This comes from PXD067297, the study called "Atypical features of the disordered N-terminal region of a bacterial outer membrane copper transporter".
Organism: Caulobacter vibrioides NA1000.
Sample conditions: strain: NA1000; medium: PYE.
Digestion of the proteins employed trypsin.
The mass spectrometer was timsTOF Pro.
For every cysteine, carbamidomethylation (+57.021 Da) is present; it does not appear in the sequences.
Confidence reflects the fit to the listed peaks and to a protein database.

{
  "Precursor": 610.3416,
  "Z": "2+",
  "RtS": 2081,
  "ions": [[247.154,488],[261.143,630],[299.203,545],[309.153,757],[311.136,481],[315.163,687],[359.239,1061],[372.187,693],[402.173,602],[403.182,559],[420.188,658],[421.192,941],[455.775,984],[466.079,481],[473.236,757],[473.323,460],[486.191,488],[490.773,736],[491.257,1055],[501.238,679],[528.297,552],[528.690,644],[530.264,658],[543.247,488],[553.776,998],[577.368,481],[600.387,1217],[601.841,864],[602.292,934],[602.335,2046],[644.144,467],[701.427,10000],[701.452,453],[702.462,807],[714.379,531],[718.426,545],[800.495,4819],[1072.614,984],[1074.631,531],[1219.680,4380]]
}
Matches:
1. FGSQVTQLIAR: 99%
Modified residues: none
Theoretical neutral mass: 1218.6721 Da
Precursor mass error: -2.8 ppm
Matched intensity: 61%
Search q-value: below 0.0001
Taxon: Caulobacter vibrioides
Precursor neutral mass: 1218.669 Da
Order not shown by the fragments: G2-Q4, Q7-L8, I9-R11
Annotation:
315.163 internal SQV
359.239 y3
372.187 internal GSQV
402.173 b4-H2O
420.188 b4
455.775 y8-H2O^2
501.238 b5-H2O
528.297 y10-NH3^2
600.387 y5
602.292 b6-H2O
701.427 y6
800.495 y7
1072.614 y10
1219.680 precursor